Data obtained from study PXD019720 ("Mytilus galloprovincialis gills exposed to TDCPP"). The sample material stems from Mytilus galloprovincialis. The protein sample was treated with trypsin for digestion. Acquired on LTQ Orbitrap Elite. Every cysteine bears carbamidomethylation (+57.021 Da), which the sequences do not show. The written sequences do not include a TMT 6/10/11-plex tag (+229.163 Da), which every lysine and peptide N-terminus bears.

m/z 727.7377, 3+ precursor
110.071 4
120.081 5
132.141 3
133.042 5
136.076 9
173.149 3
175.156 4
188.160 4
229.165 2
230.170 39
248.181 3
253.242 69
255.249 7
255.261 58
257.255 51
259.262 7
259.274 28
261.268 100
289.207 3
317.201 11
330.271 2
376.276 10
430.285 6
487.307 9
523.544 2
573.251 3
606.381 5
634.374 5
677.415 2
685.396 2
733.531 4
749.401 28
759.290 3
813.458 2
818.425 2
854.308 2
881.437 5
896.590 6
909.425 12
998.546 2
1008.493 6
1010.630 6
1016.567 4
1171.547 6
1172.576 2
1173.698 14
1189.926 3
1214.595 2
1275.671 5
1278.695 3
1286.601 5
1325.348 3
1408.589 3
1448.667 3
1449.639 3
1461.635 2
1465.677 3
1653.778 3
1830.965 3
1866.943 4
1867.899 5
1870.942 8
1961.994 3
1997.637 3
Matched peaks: 376.276 [y1] | 733.531 [y2] | 896.590 [y3] | 1010.630 [y4] | 1173.698 [y5] | 317.201 [b1] | 430.285 [b2] | 487.307 [b3] | 634.374 [b4] | 749.401 [b5] | 909.425 [b6] | 1008.493 [b7] | 1171.547 [b8] | 1448.667 [b10] | 289.207 [a1] | 606.381 [a4] | 881.437 [a6] | 120.081 [Imm-F] | 133.042 [Imm-C(cam)] | 136.076 [Imm-Y] | 230.170 [cleaved tag]
Possible sequences: {"SLGFDCVYNYKK": 0.99}
Modifications: only the fixed ones; Error: +0.2 ppm; Matched intensity: 31%; Protein: Prostaglandin reductase 1 (MGAL_10B049295, A0A8B6GK88); Protein's organism: Mytilus galloprovincialis; Neutral mass: 2180.191 Da